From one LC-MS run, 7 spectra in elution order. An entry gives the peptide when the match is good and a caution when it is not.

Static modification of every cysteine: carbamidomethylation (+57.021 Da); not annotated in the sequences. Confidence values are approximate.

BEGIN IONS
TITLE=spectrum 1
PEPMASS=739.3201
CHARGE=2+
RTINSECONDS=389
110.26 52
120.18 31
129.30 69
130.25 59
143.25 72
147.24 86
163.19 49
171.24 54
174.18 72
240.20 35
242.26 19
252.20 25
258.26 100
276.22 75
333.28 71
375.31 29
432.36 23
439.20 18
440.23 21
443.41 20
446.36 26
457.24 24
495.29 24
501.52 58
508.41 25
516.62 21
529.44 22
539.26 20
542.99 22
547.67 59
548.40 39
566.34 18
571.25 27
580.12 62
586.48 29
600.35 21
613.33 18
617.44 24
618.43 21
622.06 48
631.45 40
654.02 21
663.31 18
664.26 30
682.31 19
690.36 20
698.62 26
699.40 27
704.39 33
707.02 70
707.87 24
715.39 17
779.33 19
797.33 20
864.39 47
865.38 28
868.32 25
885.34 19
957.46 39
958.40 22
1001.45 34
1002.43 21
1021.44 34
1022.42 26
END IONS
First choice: W[Trp->Kynurenin]EHNQDAM[Oxidation]AVEK
P(correct): 0.90
Modifications: oxidation to kynurenine on W1 and oxidation on M8; Monoisotopic mass: 1476.6303 Da; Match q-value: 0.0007; Organism: Escherichia coli
Peaks accounted for:
110.26 imm(H)
129.30 y1-18
147.24 y1
163.19 a1
276.22 y2
375.31 y3
439.20 b3-18
443.41 b7^2
446.36 y4
457.24 b3
571.25 b4
580.12 y10^2
664.26 y6
682.31 b5-17
699.40 b5
779.33 y7
797.33 b6-17
868.32 b7-17
885.34 b7
1021.44 y9
1022.42 y9 13C

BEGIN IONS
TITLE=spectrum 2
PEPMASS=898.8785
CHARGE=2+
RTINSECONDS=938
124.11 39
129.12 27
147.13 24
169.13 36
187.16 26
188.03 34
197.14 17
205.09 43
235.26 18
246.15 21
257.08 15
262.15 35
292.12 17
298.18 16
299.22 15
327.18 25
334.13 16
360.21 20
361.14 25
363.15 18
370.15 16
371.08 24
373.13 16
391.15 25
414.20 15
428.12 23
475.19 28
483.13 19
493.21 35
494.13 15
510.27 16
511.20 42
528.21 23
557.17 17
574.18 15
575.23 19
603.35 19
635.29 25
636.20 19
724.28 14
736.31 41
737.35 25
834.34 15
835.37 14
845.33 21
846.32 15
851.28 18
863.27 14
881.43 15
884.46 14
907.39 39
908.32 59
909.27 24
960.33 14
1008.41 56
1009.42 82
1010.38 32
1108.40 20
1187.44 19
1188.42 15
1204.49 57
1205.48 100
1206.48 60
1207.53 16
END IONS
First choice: GM[Oxidation]GESNPVTGN[Deamidated]TCDNVK
P(correct): 0.90
Alternatives: GM[Oxidation]GESNPVTGNTCDN[Deamidated]VK (confidence 0.05)
Same sequence; the site is what is uncertain.
Modifications: oxidation on M2 and deamidation on N11; Monoisotopic mass: 1795.7353 Da; Organism: Escherichia coli
Peaks accounted for (best match):
129.12 y1-18
147.13 y1
205.09 b2
246.15 y2
262.15 b3
360.21 y3
363.15 a4
373.13 b4-18
391.15 b4
475.19 y4
574.18 b6-18
575.23 b6-17
603.35 y11^2
635.29 y5
736.31 y6
737.35 y6 13C
834.34 y7-17
851.28 y7
908.32 y8
909.27 y8 13C
1009.42 y9
1010.38 y9 13C
1108.40 y10
1205.48 y11
1206.48 y11 13C

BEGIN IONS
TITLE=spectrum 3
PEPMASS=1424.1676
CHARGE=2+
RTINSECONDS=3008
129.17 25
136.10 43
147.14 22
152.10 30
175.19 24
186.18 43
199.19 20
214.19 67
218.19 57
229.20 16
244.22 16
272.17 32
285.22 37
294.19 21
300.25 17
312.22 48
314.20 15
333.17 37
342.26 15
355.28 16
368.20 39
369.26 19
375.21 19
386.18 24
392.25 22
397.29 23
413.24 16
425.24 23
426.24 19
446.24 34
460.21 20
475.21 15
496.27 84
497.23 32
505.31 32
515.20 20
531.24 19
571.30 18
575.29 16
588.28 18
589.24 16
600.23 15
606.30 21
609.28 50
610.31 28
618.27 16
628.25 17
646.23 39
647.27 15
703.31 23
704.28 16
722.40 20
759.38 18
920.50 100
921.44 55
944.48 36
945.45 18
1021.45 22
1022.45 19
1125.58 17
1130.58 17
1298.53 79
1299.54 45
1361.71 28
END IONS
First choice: NVATYGGNICN[Deamidated]GATSADSATPTLIYDAK selected as M+1
P(correct): 0.75
Alternatives: NVATYGGNICNGATSADSATPTLIYDAK selected as M+2 (confidence 0.10); NVATYGGN[Deamidated]ICNGATSADSATPTLIYDAK selected as M+1 (confidence 0.05)
The extra dalton could be deamidation or an isotope peak.
Organism: Escherichia coli
Peaks accounted for (best match):
129.17 y1-18
136.10 imm(Y)
147.14 y1
186.18 a2
214.19 b2
218.19 y2
285.22 b3
333.17 y3
368.20 b4-18
386.18 b4
496.27 y4
497.23 y4 13C
531.24 b5-18
588.28 b6-18
606.30 b6
609.28 y5
646.23 b7-17
647.27 b7-17 13C
722.40 y6
759.38 b8-18
920.50 y8
921.44 y8 13C
1021.45 y9

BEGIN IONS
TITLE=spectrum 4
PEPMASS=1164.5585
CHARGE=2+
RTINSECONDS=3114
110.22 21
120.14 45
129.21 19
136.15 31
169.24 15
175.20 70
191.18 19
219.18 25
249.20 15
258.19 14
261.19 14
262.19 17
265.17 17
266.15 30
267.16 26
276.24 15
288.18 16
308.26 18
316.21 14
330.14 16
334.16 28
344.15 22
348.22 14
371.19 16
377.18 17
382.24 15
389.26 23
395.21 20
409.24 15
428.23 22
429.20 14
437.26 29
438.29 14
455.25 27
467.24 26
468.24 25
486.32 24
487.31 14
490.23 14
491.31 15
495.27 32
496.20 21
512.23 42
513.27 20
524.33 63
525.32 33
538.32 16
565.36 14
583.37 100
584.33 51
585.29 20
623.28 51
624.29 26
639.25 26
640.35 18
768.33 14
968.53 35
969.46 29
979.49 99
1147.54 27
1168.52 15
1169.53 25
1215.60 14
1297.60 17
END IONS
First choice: LDEHQPVFM[Oxidation]PVGAFCPPLEK selected as M+1
P(correct): 0.40
Alternatives: anything else (confidence 0.60)
Peaks accounted for:
110.22 imm(H)
120.14 imm(F)
129.21 y1-18
258.19 y2-18
276.24 y2
330.14 a3
371.19 y3-18
389.26 y3
467.24 a4
486.32 y4
495.27 b4
565.36 y5-18
583.37 y5
584.33 y5 13C
623.28 b5
624.29 b5 13C

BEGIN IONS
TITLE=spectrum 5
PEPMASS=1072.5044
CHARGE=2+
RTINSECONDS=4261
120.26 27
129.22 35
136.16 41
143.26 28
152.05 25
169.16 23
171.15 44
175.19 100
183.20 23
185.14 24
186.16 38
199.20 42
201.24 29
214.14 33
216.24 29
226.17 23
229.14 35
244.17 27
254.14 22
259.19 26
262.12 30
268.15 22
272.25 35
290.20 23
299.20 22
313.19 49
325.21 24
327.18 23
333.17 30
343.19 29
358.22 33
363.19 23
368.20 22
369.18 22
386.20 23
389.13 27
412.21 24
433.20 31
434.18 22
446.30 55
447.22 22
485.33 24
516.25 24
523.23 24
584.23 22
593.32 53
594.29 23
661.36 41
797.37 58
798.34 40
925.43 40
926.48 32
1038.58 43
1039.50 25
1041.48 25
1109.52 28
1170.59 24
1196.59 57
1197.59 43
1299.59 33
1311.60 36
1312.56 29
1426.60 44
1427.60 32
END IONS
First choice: GLTNM[Oxidation]ALDDSALQGFFGVDR selected as M+1
P(correct): 0.75
Alternatives: GLTN[Deamidated]M[Oxidation]ALDDSALQGFFGVDR (confidence 0.10); anything else (confidence 0.15)
Organism: Escherichia coli
Peaks accounted for (best match):
120.26 imm(F)
143.26 a2
171.15 b2
175.19 y1
244.17 a3
254.14 b3-18
272.25 b3
290.20 y2
358.22 a4
368.20 b4-18
369.18 b4-17
386.20 b4
389.13 y3
446.30 y4
447.22 y4 13C
516.25 b5-17
593.32 y5
594.29 y5 13C
797.37 y7
925.43 y8
1038.58 y9
1039.50 y9 13C
1109.52 y10
1196.59 y11
1197.59 y11 13C
1311.60 y12
1312.56 y12 13C
1426.60 y13
1427.60 y13 13C

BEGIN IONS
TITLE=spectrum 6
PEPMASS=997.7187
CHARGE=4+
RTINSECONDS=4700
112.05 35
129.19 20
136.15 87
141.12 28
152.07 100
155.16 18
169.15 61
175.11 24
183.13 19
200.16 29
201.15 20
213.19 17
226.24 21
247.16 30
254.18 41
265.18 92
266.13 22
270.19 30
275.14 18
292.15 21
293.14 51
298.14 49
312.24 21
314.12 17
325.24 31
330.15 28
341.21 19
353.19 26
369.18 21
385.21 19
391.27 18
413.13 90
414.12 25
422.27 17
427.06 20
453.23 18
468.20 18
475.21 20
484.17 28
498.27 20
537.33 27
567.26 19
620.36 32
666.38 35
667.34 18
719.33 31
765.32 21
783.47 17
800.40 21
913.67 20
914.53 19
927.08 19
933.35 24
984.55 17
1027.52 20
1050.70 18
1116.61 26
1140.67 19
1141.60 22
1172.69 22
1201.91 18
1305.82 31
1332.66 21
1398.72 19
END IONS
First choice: not identified

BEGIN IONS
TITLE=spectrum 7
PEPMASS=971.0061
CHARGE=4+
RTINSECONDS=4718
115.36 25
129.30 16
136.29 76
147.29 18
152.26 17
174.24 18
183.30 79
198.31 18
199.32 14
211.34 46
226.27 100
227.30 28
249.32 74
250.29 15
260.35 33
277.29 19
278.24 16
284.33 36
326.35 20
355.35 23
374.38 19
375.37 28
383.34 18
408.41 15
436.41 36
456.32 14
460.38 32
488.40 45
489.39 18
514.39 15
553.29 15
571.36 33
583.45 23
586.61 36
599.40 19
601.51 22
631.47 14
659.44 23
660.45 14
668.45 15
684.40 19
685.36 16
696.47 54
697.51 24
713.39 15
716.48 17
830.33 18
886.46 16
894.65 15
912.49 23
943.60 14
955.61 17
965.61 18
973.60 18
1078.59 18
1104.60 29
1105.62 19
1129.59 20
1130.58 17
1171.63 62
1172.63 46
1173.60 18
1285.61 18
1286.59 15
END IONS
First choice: YIGPEVPKEDLIW[Trp->Kynurenin]QDPLPQPIYNPTEQDIIDLK
P(correct): 0.30
Alternatives: anything else (confidence 0.70)
Peaks accounted for:
136.29 imm(Y)
147.29 y1
249.32 a2
260.35 y2
277.29 b2
375.37 y3
488.40 y4
489.39 y4 13C
583.45 y5-18
586.61 y10^2
601.51 y5
631.47 a6
659.44 b6
716.48 y6
830.33 y14^2
894.65 b15^2
955.61 y8-18
973.60 y8
1171.63 y10
1172.63 y10 13C
1285.61 y11
1286.59 y11 13C

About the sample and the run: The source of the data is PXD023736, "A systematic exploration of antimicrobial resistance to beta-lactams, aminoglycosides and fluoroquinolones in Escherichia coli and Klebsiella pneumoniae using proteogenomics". Source organism: Escherichia coli. The sample: material: cell pellet; medium: Mueller-Hinton II broth; time: overnight culture. The digestion used trypsin. These are HCD spectra acquired on Orbitrap Fusion Lumos. Expect fragment mass errors of up to 0.5 m/z.